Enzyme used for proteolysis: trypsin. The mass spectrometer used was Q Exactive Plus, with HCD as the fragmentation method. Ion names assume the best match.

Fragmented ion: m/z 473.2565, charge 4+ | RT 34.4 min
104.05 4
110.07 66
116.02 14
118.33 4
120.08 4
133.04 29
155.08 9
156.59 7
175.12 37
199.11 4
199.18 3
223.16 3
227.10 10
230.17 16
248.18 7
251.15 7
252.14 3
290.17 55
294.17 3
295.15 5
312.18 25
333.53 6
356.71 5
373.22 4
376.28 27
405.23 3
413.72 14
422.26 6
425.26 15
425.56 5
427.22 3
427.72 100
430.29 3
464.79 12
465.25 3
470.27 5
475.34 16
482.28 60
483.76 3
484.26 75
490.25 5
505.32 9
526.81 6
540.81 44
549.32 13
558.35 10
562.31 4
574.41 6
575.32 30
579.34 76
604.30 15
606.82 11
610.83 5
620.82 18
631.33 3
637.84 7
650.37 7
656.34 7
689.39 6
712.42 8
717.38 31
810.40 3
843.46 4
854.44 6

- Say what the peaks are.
  104.05 is immonium M, 110.07 is immonium H, 133.04 is immonium C(cam), 155.08 is int. PG, 156.59 is y2^2, 175.12 is y1, 223.16 is int. IH-CO, 230.17 is intact tag, 251.15 is int. IH, 290.17 is y5^2, 294.17 is y2-H2O, 295.15 is y2-NH3, 312.18 is y2, 405.23 is int. PGLH, 425.26 is y3, 427.72 is b5^2, 465.25 is y4-NH3, 482.28 is y4, 484.26 is b6^2, 490.25 is b2, 540.81 is b7^2, 562.31 is y5-NH3, 579.34 is y5, 604.30 is b3, 620.82 is b8^2, 650.37 is y6, 656.34 is b9^2, 689.39 is a4, 717.38 is b4, 810.40 is y7, 854.44 is b5

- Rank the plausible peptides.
  [+229.1629]-MENIHLLC[+57.0215]APGLHR - 99%

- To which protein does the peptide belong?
  DUF2088 domain-containing protein (E8L03_03240, A0ABX6NCC2), residues 103 to 116 (other genes whose proteins hold it: 1).

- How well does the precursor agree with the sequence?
  Calc. m/z 473.2564, error +0.1 ppm.